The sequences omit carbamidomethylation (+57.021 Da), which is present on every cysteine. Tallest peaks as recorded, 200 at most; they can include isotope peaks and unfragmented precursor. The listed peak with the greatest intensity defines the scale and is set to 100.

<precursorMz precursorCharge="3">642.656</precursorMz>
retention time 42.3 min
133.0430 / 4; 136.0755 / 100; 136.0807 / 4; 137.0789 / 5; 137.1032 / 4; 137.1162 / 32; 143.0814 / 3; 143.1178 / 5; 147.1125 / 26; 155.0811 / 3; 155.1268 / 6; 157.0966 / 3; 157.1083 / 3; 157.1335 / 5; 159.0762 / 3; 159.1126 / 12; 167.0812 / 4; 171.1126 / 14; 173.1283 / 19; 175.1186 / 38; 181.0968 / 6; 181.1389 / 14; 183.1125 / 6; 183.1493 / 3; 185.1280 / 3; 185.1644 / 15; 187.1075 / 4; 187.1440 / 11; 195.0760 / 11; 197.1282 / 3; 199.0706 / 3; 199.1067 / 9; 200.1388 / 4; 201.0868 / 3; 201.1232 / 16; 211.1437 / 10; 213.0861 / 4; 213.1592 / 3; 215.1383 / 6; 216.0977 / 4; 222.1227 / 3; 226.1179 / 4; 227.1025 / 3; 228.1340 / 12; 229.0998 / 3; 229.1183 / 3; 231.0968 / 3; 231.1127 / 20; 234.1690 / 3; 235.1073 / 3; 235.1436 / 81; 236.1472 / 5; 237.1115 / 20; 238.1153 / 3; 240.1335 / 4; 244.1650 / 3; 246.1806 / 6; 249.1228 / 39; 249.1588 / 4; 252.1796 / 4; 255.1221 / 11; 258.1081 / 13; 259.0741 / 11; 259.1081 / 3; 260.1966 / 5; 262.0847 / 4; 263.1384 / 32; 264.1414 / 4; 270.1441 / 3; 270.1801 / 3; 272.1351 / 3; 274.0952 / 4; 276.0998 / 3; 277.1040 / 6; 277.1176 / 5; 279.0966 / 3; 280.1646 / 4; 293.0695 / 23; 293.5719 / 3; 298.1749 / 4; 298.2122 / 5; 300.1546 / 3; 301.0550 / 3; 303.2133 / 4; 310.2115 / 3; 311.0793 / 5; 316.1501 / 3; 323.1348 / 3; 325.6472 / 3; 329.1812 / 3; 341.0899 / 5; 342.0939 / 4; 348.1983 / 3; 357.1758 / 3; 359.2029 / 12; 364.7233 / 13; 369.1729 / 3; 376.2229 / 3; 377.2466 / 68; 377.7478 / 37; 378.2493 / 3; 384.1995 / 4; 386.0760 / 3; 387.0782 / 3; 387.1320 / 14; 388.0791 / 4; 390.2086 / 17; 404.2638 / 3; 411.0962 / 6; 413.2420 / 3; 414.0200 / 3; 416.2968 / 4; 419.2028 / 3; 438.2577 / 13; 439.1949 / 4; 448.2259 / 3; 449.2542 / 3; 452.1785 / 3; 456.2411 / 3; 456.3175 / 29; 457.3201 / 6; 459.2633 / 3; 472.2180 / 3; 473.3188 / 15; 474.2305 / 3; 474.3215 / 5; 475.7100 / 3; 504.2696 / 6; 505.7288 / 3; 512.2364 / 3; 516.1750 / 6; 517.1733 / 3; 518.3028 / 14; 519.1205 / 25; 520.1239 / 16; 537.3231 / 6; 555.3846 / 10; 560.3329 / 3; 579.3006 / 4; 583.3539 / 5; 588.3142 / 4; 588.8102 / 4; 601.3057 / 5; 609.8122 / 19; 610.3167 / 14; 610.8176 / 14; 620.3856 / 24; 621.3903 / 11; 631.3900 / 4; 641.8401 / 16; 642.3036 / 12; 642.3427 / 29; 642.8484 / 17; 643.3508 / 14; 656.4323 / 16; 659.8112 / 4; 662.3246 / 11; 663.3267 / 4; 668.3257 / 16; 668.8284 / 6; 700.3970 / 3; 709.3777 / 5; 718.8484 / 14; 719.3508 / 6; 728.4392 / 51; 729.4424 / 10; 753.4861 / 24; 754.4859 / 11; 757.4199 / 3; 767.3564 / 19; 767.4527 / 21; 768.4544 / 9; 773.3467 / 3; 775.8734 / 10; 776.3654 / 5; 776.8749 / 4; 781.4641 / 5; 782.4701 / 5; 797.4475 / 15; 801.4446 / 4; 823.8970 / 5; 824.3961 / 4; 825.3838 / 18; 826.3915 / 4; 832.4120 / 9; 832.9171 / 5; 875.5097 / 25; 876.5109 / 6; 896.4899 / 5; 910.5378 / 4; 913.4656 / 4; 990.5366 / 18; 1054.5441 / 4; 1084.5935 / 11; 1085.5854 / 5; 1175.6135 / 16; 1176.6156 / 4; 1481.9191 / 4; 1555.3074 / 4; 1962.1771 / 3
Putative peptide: YVINTCGQDFPLKTNR
Reliability: 0.99
Next best: -
Modified residues: only the fixed ones
Monoisotopic mass: 1924.9465 Da
Explained intensity: 31%
Source protein: N-acetyllactosaminide beta-1,6-N-acetylglucosaminyl-transferase (GCNT2, Q8N0V5)
Position in protein: 186-201
Observed mass: 1924.946 Da
Assignments: 175.1186: y1 | 390.2086: y3 | 518.3028: y4 | 631.3900: y5 | 728.4392: y6 | 364.7233: y6²⁺ | 875.5097: y7 | 438.2577: y7²⁺ | 990.5366: y8 | 1175.6135: y10 | 588.3142: y10²⁺ | 668.3257: y11²⁺ | 718.8484: y12²⁺ | 775.8734: y13²⁺ | 832.4120: y14²⁺ | 263.1384: b2 | 376.2229: b3 | 157.1083: y1-H2O | 272.1351: y2-NH3 | 579.3006: y10-H2O²⁺ | 659.8112: y11-NH3²⁺ | 767.3564: y13-NH3²⁺ | 823.8970: y14-NH3²⁺ | 235.1436: a2 | 329.1812: internal-INT | 133.0430: imm C(cam) | 136.0755: imm Y | 137.0789: imm Y 13C | 236.1472: a2 13C | 264.1414: b2 13C | 588.8102: y10²⁺ 13C | 668.8284: y11²⁺ 13C | 719.3508: y12²⁺ 13C | 729.4424: y6 13C | 824.3961: y14-NH3²⁺ 13C | 832.9171: y14²⁺ 13C | 876.5109: y7 13C | 1176.6156: y10 13C

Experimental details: The sample material stems from Homo sapiens. Sample details: strain: MDA-MB-231; material: conditioned medium (secretome); method: SILAC, Q Exactive. Proteins were cut into peptides with trypsin. Frag. method: HCD.